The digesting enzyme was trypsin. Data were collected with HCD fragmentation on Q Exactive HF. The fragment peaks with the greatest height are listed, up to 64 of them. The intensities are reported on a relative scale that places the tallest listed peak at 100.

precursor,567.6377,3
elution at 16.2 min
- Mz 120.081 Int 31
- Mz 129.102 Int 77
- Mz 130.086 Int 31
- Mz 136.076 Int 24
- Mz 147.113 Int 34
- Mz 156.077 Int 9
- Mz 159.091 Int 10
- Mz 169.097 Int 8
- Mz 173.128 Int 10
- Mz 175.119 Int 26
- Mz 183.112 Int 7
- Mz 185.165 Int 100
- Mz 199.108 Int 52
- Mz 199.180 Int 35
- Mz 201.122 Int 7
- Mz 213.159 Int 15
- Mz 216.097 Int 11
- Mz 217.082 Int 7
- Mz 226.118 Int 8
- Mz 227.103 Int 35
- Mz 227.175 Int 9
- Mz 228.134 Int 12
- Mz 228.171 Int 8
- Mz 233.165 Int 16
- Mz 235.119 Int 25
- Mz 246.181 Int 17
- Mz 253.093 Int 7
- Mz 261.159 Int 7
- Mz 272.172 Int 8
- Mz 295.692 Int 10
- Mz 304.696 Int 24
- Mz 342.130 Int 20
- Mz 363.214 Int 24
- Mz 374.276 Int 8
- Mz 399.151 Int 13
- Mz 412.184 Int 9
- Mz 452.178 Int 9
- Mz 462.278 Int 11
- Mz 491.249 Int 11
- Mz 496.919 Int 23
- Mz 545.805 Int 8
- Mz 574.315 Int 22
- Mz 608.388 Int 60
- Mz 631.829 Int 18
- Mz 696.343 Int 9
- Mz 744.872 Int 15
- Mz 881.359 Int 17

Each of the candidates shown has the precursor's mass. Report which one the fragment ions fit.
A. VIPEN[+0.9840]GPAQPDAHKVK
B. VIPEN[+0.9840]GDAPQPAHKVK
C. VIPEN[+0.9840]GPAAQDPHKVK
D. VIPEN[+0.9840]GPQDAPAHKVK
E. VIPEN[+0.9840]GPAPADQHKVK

Final answer: C, VIPEN[+0.9840]GPAAQDPHKVK.

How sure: very strong, 99%
Identified fragments:
- y1-H2O, 129.102
- y1-NH3, 130.086
- y1, 147.113
- a2, 185.165
- b2, 213.159
- internal GPA, 226.118
- y2-H2O, 228.171
- y2, 246.181
- y5++, 304.696
- internal PEN[+0.9840], 342.130
- internal PHK, 363.214
- y3, 374.276
- internal PEN[+0.9840]G, 399.151
- internal AQDP, 412.184
- y14+++, 496.919
- y10++, 545.805
- y11++, 574.315
- y5, 608.388
- y12++, 631.829
- y13++, 696.343
- y14++, 744.872